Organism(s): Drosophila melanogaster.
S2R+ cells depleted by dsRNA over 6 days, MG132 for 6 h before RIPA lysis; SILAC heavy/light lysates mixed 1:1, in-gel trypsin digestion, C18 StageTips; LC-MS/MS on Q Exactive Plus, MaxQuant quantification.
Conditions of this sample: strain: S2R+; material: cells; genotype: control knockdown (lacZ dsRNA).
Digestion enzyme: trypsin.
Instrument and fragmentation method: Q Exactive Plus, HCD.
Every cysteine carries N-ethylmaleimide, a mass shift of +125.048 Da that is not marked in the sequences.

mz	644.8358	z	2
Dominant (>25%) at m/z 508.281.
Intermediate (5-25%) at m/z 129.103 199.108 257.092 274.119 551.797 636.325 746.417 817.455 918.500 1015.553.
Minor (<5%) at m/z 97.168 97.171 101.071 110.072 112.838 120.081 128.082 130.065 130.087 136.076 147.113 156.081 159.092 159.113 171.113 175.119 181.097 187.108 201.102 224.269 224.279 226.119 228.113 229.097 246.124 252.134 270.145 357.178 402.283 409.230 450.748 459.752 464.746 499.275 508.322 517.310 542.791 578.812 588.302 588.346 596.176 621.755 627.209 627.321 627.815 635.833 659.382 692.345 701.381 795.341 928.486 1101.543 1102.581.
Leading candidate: WSPTASAADKVR
P(correct): 99%
Modifications: none
Chemical formula: C56H89N17O18
Cleavages seen: 10 of 11
Protein: Staphylococcal nuclease domain-containing protein 1 (Tudor-SN, Q9W0S7)
Position in protein: 165-176
Organism: Drosophila melanogaster
Residues the ladder does not order: K10-V11
Marked peaks: immonium W 159.092, int(PT-CO) 171.113, y1 175.119, int(PT-H2O) 181.097, int(PT) 199.108, a2 246.124, int(PTA-H2O) 252.134, int(PTA) 270.145, b2 274.119, int(SPTA) 357.178, y3 402.283, y8++ 409.230, y9-H2O++ 450.748, y9++ 459.752, y10-H2O++ 499.275, y10++ 508.281, y4 517.310, y11-H2O++ 542.791, y11++ 551.797, y5 588.346, p-H2O++ 635.833, p-NH3++ 636.325, y6 659.382, y7 746.417, y8 817.455, y9 918.500, y10 1015.553, y11 1102.581